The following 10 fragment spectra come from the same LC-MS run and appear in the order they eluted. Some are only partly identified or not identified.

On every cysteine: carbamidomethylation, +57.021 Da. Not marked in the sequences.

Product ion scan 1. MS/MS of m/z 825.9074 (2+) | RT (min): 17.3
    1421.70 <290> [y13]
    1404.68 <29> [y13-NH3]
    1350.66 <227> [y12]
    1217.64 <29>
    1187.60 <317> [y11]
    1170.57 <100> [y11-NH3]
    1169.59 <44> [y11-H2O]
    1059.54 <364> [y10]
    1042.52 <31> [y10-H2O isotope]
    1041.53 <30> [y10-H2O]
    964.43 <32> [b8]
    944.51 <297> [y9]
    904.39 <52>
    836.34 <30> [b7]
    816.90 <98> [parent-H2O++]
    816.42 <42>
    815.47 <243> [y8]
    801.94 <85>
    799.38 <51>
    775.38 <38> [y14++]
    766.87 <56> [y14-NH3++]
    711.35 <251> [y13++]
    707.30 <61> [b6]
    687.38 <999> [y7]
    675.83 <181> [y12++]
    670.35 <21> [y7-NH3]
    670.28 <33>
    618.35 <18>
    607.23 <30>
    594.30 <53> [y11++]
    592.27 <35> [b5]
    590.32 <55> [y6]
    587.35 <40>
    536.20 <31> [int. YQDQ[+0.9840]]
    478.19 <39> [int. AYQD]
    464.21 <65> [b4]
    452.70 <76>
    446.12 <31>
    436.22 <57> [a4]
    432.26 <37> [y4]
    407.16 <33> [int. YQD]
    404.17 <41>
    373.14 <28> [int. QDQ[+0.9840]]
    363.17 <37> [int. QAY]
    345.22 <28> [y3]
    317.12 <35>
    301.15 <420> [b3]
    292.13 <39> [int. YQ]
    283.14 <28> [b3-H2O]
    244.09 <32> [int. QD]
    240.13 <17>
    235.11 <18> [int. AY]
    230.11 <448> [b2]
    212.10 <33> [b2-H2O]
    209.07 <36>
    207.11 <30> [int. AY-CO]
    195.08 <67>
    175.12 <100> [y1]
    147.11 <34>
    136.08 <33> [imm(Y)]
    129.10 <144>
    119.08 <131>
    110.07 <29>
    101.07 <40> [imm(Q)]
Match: TQAYQDQ[+0.9840]KPGTSGLR (0.99)

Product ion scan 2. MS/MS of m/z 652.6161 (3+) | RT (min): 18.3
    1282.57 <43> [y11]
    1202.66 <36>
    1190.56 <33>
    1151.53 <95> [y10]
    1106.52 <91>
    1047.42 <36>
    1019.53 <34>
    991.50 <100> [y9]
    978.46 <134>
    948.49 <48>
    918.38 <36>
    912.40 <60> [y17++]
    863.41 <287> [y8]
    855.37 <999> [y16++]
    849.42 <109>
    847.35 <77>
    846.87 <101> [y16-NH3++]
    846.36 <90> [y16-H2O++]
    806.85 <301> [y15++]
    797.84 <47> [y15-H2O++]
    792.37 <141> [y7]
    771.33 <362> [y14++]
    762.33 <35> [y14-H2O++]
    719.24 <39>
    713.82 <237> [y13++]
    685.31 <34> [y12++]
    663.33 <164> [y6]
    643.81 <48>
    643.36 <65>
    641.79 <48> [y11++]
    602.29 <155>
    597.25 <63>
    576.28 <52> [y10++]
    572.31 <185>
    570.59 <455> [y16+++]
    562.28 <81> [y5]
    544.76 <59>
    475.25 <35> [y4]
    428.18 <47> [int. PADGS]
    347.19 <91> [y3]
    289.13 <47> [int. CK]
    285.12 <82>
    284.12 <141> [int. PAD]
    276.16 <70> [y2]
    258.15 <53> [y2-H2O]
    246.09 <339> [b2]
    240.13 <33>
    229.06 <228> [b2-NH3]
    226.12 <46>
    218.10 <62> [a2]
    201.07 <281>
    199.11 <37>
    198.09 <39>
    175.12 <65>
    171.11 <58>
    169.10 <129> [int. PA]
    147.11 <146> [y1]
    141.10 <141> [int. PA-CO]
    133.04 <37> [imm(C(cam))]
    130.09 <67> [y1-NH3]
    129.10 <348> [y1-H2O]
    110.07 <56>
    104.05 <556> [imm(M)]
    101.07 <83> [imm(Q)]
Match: MNPADGSMCKAETSQAEK isolated at M+1 (0.99)

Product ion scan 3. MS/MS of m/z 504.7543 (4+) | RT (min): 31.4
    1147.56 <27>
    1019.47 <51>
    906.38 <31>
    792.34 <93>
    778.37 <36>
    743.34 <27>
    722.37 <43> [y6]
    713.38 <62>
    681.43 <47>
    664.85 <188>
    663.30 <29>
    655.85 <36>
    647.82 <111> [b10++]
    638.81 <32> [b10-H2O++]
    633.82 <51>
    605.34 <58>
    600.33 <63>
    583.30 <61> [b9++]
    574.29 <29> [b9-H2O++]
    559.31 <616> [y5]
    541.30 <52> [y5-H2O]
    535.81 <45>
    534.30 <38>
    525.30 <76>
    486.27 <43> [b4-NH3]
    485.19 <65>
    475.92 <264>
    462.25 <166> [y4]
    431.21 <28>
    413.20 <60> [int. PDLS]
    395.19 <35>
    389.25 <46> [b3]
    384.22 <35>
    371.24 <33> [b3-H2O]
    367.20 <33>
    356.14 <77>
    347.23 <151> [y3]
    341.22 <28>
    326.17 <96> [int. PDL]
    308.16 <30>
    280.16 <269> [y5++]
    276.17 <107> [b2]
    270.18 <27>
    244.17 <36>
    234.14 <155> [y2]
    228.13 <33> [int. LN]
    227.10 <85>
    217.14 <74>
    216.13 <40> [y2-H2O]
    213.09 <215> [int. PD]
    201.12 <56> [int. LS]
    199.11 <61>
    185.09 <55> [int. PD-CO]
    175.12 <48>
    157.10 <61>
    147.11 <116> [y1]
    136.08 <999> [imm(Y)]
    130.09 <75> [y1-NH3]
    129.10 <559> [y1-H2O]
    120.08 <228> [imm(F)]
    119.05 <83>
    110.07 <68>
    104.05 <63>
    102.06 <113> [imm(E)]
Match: FKLNYKP[+15.9949]EEEYPDLSK (0.70); or other (0.30)

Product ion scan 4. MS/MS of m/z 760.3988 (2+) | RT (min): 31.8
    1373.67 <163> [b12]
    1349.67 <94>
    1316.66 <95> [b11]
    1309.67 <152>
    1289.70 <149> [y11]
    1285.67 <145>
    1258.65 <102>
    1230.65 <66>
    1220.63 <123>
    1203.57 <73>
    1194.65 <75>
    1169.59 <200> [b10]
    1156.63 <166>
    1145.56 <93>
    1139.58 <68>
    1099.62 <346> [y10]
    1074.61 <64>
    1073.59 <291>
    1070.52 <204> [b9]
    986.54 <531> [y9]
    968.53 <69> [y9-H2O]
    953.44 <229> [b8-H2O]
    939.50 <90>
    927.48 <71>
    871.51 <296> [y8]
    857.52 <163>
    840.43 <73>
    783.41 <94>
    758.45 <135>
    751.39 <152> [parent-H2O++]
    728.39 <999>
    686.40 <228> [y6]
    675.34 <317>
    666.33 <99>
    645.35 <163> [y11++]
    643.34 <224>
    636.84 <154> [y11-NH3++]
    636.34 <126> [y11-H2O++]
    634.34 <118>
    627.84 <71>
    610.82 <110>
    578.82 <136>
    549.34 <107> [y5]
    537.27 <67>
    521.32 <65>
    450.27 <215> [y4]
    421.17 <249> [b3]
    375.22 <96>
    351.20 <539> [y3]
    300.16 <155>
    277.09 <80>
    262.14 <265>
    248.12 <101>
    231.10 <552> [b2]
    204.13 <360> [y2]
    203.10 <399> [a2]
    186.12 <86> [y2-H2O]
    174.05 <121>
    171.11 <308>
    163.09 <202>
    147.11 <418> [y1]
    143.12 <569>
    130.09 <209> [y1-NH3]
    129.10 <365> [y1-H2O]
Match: TEW[+3.9949]LDGKHVVFGK (0.90)

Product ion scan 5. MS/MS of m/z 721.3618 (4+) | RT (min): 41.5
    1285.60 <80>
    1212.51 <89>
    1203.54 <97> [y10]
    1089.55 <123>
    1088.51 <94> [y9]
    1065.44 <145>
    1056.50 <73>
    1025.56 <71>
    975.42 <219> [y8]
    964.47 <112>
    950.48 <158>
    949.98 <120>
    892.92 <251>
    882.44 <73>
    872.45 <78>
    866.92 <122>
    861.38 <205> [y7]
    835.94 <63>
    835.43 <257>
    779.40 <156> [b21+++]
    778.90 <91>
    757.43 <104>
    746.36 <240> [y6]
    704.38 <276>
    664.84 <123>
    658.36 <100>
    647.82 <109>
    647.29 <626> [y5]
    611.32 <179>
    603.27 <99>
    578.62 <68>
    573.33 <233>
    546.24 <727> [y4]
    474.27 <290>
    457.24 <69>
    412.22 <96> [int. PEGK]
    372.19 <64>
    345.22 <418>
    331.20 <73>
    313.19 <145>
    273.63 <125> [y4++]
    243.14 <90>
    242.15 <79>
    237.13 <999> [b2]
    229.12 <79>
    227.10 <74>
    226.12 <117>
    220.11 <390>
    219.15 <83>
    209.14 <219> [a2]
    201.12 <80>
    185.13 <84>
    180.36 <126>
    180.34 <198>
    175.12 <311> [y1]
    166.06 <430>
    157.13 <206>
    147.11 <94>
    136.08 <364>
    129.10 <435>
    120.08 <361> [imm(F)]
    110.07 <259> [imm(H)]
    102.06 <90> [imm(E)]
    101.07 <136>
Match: VHPEGKFVVDVDKN[+0.9840]IDINDVTPNCR isolated at M+1 (0.65); or VHPEGKFVVDVDKNIDINDVTPNCR isolated at M+2 (0.25)

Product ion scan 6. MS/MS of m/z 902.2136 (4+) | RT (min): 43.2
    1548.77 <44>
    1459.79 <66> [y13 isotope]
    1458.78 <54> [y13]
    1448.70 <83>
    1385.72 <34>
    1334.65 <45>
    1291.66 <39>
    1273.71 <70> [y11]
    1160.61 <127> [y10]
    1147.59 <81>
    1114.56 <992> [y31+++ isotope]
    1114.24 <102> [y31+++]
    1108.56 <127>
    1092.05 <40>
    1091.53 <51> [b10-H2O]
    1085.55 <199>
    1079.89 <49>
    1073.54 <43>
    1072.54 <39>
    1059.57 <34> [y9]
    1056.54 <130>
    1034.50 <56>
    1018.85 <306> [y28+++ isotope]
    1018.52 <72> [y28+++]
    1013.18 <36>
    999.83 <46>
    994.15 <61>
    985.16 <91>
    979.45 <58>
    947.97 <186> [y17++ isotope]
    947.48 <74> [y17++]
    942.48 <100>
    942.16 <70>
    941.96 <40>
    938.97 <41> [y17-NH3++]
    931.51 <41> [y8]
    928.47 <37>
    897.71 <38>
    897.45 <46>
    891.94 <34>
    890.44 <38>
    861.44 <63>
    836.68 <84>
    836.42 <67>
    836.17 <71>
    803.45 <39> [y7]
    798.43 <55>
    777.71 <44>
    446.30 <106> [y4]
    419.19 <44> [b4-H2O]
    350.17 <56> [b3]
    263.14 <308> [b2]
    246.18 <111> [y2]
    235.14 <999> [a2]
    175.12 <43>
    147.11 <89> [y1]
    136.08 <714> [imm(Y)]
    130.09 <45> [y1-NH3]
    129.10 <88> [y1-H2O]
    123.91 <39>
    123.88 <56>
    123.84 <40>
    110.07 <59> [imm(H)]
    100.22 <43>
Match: YVSSLTEEISKRGAGMP[+15.9949]GQHGQITQQELDTVVK isolated at M+3 (0.70); or YVSSLTEEISKRGAGM[+15.9949]PGQHGQITQQELDTVVK isolated at M+3 (0.15)

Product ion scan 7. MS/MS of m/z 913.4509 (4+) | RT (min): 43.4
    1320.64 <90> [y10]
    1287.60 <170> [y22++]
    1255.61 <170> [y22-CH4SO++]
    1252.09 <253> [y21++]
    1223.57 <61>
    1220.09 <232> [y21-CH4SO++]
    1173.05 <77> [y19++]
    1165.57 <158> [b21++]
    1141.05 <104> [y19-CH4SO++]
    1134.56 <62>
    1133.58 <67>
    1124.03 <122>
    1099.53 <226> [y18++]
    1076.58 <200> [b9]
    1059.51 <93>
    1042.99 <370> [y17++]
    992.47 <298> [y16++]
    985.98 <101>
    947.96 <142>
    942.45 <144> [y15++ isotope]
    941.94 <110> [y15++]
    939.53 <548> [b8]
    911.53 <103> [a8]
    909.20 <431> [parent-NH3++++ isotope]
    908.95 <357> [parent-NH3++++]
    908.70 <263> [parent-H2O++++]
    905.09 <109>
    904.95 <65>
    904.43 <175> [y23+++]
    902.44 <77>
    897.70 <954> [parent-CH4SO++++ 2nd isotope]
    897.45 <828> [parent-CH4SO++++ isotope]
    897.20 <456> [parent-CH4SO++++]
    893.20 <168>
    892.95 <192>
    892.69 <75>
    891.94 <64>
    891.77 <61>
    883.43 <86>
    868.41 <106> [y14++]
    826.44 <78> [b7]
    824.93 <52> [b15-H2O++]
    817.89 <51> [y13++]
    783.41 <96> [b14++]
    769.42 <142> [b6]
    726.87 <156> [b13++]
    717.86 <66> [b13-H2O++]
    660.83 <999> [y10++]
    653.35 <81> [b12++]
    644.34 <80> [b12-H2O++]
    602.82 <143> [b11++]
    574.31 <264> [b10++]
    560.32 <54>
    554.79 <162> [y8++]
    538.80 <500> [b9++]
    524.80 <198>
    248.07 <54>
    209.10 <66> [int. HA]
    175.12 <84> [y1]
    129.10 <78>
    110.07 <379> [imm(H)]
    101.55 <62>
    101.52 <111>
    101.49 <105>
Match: IIRQEEGLHAGTM[+15.9949]LTTFTAQDPDRYMQQNIR isolated at M+1 (0.99)

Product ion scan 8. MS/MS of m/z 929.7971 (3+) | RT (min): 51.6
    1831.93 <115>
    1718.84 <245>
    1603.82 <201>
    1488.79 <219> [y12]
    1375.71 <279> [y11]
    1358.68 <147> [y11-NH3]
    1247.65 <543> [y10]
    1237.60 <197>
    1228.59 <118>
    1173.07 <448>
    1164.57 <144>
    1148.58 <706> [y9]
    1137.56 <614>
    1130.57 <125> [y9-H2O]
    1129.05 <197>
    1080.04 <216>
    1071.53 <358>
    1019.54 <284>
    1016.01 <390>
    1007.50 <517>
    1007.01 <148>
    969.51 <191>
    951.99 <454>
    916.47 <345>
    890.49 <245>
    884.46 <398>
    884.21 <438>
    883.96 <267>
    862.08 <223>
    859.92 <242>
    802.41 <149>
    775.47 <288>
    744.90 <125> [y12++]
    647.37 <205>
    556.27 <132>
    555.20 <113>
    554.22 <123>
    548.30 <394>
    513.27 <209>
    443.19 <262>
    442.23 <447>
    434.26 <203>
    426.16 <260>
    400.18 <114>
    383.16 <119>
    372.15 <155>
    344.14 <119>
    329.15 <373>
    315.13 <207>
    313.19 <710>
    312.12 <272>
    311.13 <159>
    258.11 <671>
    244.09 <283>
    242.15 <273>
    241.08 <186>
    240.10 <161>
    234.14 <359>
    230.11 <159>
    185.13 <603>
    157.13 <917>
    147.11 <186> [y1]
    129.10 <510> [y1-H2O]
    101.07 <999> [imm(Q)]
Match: KDVCTELDAHKIQVQDLM[+15.9949]QQLEK isolated at M+2 (0.55); or other (0.45)

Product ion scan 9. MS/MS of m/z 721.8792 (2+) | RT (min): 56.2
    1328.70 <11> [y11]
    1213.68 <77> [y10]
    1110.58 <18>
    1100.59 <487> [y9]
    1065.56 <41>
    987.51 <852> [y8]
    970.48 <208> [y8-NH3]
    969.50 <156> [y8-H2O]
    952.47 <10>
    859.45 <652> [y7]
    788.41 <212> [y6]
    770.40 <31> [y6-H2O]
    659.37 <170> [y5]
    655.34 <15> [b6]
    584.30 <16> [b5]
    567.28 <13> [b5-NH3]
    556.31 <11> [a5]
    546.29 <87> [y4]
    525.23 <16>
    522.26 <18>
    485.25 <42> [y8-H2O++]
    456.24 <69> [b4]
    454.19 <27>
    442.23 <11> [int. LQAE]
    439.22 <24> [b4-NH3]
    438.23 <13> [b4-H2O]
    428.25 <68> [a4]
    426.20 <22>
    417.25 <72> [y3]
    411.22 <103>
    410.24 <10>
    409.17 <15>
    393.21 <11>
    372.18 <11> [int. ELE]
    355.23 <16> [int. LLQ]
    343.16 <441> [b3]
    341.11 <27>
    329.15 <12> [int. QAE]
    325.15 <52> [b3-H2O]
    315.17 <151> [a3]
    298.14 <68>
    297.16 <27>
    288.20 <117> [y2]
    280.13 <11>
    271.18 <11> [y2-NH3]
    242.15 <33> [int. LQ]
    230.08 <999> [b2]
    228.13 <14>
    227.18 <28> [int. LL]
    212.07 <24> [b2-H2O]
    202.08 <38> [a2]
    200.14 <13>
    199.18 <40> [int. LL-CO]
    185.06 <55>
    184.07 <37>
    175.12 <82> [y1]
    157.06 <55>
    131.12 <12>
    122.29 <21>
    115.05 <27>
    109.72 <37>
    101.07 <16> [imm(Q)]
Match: NN[+0.9840]LLQAELEELR (0.98)

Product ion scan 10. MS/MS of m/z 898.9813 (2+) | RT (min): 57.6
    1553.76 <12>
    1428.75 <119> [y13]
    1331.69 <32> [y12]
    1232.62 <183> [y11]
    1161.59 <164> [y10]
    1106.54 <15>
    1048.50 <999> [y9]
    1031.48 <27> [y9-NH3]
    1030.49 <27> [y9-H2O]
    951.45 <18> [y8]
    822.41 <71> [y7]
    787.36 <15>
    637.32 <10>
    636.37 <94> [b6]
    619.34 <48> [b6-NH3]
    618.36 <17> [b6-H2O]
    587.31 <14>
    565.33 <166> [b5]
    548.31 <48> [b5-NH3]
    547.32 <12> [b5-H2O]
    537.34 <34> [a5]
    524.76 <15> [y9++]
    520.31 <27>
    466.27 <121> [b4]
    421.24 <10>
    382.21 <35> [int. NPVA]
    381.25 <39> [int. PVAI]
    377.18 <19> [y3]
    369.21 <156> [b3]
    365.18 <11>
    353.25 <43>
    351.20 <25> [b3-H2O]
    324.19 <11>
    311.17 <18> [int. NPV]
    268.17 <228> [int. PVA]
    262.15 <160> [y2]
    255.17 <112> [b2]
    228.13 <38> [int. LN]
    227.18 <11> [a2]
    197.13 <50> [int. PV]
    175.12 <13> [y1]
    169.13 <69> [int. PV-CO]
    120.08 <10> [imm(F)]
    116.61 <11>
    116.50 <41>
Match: [+27.9949]-ILNPVAIPEGQFIDSR (0.60); or other (0.40)

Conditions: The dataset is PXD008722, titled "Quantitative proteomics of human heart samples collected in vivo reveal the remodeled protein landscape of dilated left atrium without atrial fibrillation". Taxon: Homo sapiens. Experimental condition: material: right atrium biopsy; clinical group: mitral valve regurgitation; fraction: 2. Digestion of the proteins employed trypsin. The measurements used Q Exactive as the mass spectrometer and HCD for fragmentation.